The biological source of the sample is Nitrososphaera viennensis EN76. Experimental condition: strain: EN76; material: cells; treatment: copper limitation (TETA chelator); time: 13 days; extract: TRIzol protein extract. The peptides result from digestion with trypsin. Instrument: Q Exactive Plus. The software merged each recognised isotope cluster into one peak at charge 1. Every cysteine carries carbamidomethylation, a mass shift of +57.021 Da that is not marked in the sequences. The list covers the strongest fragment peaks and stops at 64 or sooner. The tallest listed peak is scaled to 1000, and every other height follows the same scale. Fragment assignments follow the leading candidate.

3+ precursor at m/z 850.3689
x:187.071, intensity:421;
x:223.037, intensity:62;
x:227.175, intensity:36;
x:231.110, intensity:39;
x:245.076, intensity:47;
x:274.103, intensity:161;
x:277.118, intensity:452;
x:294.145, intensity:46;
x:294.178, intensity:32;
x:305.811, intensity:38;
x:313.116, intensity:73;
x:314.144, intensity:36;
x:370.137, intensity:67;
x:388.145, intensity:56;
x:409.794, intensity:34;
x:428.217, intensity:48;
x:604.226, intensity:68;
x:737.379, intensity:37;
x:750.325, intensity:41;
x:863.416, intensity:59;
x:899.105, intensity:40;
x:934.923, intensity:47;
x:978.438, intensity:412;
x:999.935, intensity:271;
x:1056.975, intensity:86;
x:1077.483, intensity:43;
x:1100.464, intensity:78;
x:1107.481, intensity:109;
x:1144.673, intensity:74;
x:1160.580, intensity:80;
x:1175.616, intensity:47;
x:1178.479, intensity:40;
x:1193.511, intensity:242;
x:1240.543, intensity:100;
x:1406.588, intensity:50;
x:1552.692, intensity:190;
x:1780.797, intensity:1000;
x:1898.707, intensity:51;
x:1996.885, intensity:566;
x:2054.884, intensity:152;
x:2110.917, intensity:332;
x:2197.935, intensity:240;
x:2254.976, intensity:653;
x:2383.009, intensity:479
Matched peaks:
ion	m/z
y12	1240.543
b6	750.325
b7 +L	863.416
b8 +D	978.438
b9 +E	1107.481
b13	1552.692
b15 +VE	1780.797
b17 +SE	1996.885
b19 +GG	2110.917
b20 +S	2197.935
b21 +G	2254.976
y2-H2O	277.118
internal EG	187.071
internal DE	245.076
internal SEG	274.103
Putative peptide: FRGMEELDEMASRVESEGGSGEF 99%
Modifications: none | Monoisotopic mass: 2548.0846 Da | Error: +0.1 ppm | Share of listed intensity explained: 66% | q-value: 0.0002 | Species: Nitrososphaera viennensis | Observed mass: 2548.085 Da | Order not fixed by the main ion series: F1-E6, M10-A11, S12-R13, V14-E15, S16-E17, E22-F23